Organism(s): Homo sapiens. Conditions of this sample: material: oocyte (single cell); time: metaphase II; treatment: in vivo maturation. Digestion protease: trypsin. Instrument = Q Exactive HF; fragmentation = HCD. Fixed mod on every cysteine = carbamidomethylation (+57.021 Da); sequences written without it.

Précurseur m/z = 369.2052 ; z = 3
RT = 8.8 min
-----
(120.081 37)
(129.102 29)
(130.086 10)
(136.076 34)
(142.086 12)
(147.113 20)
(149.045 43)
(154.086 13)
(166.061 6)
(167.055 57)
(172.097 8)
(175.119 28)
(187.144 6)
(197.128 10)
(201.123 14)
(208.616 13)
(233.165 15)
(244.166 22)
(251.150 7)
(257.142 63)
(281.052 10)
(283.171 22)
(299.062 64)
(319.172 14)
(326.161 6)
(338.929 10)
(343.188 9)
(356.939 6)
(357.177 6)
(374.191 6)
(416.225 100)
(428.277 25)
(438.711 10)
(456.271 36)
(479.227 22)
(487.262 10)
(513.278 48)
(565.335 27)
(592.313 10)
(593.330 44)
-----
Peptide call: RWIHPPSGR - 0.99
Modifications: none | Elemental formula: C50H76N18O11 | Error: -0.3 ppm | Organism: Homo sapiens | Observed mass: 1104.594 Da
Fragment ions:
b2^2+ 172.097
y1 175.119
y4^2+ 208.616
internal IH 251.150
y5^2+ 257.142
y3 319.172
b2-17 326.161
b2 343.188
y4 416.225
a3 428.277
b3 456.271
y5 513.278
a4 565.335
b4 593.330